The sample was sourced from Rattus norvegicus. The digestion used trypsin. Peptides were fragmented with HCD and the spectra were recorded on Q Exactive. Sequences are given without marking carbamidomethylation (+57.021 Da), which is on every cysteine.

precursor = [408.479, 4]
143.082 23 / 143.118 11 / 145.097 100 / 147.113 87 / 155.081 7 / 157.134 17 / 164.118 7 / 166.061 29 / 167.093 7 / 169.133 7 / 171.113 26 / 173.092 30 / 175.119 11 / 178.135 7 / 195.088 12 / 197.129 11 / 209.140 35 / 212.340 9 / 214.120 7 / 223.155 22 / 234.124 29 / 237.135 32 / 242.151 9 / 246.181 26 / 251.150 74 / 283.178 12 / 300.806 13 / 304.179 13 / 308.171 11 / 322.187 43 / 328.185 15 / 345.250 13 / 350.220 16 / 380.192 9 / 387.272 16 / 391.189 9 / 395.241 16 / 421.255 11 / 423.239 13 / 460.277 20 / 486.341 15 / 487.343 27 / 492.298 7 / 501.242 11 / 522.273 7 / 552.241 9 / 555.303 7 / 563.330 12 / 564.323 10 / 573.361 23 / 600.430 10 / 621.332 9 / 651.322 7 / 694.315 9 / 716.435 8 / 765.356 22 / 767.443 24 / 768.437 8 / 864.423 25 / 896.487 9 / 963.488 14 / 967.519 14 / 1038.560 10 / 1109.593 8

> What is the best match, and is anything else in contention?
TALHVAAAEGHIDVVK - 99%

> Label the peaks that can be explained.
145.097: a2
147.113: y1
155.081: b2-H2O
173.092: b2
214.120: int(AAA)
242.151: int(VAA)
246.181: y2
308.171: int(HVA)
322.187: int(ALH)
328.185: int(IDV)
345.250: y3
350.220: int(LHV)
395.241: a4
421.255: int(ALHV)
423.239: b4
460.277: y4
555.303: y11 2+
573.361: y5
767.443: y7
896.487: y8
967.519: y9
1038.560: y10
1109.593: y11